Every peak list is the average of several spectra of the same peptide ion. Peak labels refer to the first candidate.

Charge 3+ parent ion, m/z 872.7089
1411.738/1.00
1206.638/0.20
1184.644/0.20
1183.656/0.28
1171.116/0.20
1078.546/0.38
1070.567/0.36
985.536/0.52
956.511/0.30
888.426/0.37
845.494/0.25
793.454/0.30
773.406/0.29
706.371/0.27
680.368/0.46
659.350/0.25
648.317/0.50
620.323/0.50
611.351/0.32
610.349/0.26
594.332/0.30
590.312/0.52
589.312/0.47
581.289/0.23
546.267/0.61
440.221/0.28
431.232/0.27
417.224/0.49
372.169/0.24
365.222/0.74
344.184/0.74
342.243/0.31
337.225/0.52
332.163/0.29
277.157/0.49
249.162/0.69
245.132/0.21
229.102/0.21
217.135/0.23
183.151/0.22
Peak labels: y4 417.224; y5 546.267; y6 659.350; y7 773.406; y8 888.426
Best candidate: AEGFSPDDTVFFDDNADNIEGANR
Assignment confidence: 0.60
Runners-up: anything else (0.40)

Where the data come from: The sample is from Escherichia coli. Ions fragmented via HCD.